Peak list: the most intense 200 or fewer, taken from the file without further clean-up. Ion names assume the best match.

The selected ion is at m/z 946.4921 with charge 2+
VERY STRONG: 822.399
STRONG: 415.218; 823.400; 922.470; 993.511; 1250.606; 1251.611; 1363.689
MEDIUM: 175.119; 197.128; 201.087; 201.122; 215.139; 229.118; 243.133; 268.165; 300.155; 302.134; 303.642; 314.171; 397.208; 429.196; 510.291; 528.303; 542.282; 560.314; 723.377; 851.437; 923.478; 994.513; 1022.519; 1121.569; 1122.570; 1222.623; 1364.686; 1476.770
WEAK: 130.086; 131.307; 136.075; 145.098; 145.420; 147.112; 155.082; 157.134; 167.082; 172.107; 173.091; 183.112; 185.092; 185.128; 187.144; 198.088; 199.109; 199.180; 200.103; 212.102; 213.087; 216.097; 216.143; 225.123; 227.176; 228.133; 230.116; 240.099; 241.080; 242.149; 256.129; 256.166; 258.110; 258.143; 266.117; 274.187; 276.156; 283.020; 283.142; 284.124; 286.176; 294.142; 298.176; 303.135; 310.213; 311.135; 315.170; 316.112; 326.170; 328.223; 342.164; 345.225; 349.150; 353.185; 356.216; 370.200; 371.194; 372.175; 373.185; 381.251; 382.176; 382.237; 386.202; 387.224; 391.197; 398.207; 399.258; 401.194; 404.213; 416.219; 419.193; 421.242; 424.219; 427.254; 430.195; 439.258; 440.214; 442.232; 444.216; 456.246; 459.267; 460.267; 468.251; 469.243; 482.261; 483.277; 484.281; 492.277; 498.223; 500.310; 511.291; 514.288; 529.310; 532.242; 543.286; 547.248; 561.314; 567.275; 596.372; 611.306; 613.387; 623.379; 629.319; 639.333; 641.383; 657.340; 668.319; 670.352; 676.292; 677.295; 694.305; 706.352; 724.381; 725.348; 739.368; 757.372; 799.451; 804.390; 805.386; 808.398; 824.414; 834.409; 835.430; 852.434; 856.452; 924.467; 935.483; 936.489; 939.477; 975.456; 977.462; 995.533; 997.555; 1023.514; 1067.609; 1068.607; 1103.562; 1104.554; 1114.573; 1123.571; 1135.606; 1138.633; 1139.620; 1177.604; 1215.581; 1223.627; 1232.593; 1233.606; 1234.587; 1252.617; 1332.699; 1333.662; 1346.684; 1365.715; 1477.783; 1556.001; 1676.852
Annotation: 147.11 [y(1) +K]; 276.16 [y(2) +E]; 404.21 [y(3) +Q]; 567.28 [y(4) +Y]; 668.32 [y(5) +T]; 725.35 [y(6) +G]; 822.40 [y(7) +P]; 935.48 [y(8) +I]; 468.25 [y(8)²⁺]; 1022.52 [y(9) +S]; 1135.61 [y(10) +L]; 1222.62 [y(11) +S]; 229.12 [b(2) +DL]; 300.16 [b(3) +A]; 429.20 [b(4) +E]; 542.28 [b(5) +L]; 757.37 [b(7) +QS]; 130.09 [y(1)-NH3]; 258.14 [y(2)-H2O]; 386.20 [y(3)-H2O]; 804.39 [y(7)-H2O]; 1333.66 [y(12)-NH3]; 723.38 [y(13)-H2O²⁺]; 739.37 [b(7)-H2O]; 939.48 [b(9)-H2O]; 201.12 [a(2)]; 514.29 [a(5)]; 256.13 [int. PGT]; 268.17 [int. IPG]; 298.18 [int. SIP]; 314.17 [int. LAE]; 353.19 [int. ELQ-H2O]; 371.19 [int. ELQ]; 419.19 [int. PGTY]; 427.25 [int. LAEL]; 442.23 [int. AELQ]; 547.25 [int. PGTYQ]; 676.29 [int. PGTYQE]; 136.08 [imm. Y]; 543.29 [b(5) M+1]; 677.30 [int. PGTYQE M+1]; 805.39 [y(7)-H2O M+1]; 823.40 [y(7) M+1]; 936.49 [y(8) M+1]; 1023.51 [y(9) M+1]; 1223.63 [y(11) M+1]
Putative peptide: DLAELQSLSIPGTYQEK (strong)
Formula: C83H134N20O30 | Cleavages seen: 15 of 16 | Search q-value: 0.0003 | Protein's organism: Homo sapiens | Measured neutral mass: 1890.970 Da

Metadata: Organisms in this study: Caenorhabditis elegans and Homo sapiens. Cleaved with trypsin. Mass spectrometer Q Exactive HF, fragmentation HCD.